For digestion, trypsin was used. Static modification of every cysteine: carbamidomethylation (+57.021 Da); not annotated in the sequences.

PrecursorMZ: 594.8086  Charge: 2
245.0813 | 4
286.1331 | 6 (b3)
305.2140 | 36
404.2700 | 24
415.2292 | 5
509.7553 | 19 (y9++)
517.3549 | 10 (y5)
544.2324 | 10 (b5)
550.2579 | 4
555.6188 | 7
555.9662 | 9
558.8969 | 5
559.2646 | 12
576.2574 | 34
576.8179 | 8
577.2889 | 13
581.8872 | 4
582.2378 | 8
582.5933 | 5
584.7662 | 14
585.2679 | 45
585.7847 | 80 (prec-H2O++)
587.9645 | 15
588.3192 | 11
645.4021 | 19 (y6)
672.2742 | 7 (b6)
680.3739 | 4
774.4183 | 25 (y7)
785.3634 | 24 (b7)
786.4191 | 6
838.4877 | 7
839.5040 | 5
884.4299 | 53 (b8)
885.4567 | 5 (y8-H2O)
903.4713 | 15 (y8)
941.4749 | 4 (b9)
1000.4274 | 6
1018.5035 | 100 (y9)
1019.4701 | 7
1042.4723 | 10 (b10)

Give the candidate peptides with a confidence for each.
AVDEEQIVGTK
Match confidence: 0.99
Could also be: -

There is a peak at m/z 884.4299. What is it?
mz=884.4299; ion=b8; description=the first 8 residues (AVDEEQIV), charge 1+

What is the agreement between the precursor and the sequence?
Computed m/z 594.8090, giving -0.6 ppm error.

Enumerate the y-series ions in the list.
y5, y6, y7, y8 and y9.